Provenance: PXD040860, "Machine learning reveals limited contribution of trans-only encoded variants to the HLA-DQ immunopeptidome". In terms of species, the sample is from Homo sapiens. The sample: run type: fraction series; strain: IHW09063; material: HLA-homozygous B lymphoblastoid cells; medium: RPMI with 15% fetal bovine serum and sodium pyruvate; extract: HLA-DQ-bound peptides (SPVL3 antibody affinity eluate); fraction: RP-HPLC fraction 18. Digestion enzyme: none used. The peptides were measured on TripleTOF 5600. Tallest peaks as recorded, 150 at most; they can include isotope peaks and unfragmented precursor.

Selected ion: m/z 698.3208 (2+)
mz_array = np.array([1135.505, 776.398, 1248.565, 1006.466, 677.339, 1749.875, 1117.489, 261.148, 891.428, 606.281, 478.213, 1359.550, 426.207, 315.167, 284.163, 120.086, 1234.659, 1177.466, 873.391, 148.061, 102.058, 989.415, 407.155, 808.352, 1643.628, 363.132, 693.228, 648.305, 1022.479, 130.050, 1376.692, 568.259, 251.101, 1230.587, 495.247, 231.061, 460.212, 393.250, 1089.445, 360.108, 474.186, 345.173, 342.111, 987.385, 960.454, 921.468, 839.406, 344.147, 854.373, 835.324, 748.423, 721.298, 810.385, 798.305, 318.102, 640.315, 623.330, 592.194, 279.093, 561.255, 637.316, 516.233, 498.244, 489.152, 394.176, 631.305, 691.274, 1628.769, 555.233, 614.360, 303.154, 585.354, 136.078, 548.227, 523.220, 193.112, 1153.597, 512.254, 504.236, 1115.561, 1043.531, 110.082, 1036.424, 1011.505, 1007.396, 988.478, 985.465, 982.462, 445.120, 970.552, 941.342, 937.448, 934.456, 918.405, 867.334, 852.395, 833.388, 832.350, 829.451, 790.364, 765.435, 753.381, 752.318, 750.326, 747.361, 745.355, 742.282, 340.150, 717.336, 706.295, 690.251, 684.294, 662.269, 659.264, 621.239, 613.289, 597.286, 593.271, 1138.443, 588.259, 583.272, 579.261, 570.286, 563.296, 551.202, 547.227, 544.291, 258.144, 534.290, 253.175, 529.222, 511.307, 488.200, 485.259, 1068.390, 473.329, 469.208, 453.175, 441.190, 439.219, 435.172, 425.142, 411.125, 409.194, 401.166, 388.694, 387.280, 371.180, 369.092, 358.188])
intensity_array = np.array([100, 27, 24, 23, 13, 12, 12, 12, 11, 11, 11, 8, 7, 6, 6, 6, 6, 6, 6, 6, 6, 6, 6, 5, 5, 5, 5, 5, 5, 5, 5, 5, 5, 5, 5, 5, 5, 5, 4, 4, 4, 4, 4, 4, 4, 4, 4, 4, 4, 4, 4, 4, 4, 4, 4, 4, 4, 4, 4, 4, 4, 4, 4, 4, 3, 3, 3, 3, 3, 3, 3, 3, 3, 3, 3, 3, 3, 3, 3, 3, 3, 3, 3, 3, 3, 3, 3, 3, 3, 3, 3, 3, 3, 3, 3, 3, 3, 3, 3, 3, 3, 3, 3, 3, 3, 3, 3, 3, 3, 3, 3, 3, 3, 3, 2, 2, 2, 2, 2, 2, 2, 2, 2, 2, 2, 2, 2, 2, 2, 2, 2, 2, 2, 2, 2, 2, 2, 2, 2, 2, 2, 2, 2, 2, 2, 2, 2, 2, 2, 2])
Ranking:
- KADYQAVDDEIE (0.99)
PTMs: none; Formula: C59H90N14O25; Theoretical neutral mass: 1394.6202 Da; Taxon: Homo sapiens; Order taken from the database: K1-D3
Explained peaks: Imm-E (102.058), y(1)-H2O (130.050), Imm-Y (136.078), y(1) (148.061), int DD (231.061), y(2) (261.148), b(3) (315.167), int DDE (360.108), b(7)^2 (388.694), int AVDD (401.166), int DYQ (407.155), b(4)-H2O (460.212), b(4) (478.213), b(10)^2 (568.259), b(5)-H2O (588.259), b(5) (606.281), b(6) (677.339), b(7) (776.398), y(7) (790.364), b(8)-H2O (873.391), b(8) (891.428), y(8) (918.405), b(9)-H2O (988.478), b(9)-NH3 (989.415), b(9) (1006.466), b(10)-H2O (1117.489), b(10) (1135.505), b(11)-H2O (1230.587), b(11) (1248.565)